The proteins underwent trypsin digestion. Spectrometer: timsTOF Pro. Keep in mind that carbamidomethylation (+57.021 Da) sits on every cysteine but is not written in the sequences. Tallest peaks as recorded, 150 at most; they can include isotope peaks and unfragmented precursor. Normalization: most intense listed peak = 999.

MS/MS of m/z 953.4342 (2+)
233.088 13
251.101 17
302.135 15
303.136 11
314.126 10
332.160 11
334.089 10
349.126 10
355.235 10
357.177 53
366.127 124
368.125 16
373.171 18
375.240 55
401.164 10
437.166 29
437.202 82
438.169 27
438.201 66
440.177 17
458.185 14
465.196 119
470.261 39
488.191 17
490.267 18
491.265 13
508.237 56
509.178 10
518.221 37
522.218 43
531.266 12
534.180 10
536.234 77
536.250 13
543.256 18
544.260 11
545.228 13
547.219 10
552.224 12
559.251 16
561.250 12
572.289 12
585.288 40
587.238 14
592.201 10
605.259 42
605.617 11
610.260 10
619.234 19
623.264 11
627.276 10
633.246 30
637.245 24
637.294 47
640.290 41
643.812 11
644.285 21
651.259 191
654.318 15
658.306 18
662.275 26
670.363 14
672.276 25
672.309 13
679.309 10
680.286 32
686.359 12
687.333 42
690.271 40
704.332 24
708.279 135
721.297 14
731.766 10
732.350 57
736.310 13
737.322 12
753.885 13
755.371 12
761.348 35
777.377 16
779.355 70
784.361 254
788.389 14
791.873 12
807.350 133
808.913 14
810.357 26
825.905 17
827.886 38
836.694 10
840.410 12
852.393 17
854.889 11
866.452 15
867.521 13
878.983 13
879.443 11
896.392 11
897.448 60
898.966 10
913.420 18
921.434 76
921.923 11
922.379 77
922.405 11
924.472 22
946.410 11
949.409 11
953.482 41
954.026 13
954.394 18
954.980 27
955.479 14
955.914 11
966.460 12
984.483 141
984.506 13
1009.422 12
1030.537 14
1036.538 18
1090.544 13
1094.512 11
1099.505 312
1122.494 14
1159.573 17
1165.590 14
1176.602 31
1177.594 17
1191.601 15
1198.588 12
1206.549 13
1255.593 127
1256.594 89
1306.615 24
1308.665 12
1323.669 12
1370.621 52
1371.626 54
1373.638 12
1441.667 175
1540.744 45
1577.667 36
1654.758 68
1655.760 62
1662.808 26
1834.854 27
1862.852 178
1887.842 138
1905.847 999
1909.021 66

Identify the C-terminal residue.
Arginine, R.

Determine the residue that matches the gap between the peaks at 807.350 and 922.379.
A residue mass of 115.027, that of aspartate (D), matches the observed gap of 115.029.

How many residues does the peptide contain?
Residues: 17.

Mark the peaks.
y(3) +SLR: 375.240
y(4) +D: 490.267
y(5) +M(ox): 637.294
y(6) +F: 784.361
y(7) +I: 897.448
y(8) +S: 984.483
y(9) +D: 1099.505
y(10) +V: 1198.588
y(11) +G: 1255.593
y(12) +D: 1370.621
y(13) +A: 1441.667
y(14) +V: 1540.744
b(2) +YS: 251.101
b(3) +D: 366.127
b(4) +V: 465.196
b(5) +A: 536.234
b(6) +D: 651.259
b(7) +G: 708.279
b(8) +V: 807.350
b(9) +D: 922.379
b(10) +S: 1009.422
b(11) +I: 1122.494
y(7)-H2O: 879.443
y(8)-H2O: 966.460
y(11)-CH4SO: 1191.601
y(12)-CH4SO: 1306.615
b(2)-H2O: 233.088
b(5)-H2O: 518.221
b(6)-H2O: 633.246
b(7)-H2O: 690.271
a(4): 437.202
a(5): 508.237
a(6): 623.264
a(7): 680.286
a(8): 779.355
parent-CH4SO++: 921.434
parent: 1905.847
internal SDV: 302.135
internal SDVA: 373.171
internal DVAD: 401.164
y(11) iso1: 1256.594
y(12) iso1: 1371.626

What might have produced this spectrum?
1. YSDVADGVDSIFM(ox)DSLR: 99%

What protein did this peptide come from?
Clusterin (clu, A0A8C7QNE4, Oncorhynchus mykiss), residues 177 to 193 (other genes whose proteins hold it: 3).

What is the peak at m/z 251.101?
You are looking at b(2) at m/z 251.101, which corresponds to the first 2 residues (YS), charge 1+.

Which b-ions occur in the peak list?
b2, b3, b4, b5, b6, b7, b8, b9, b10 and b11.

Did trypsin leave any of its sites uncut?
None were missed.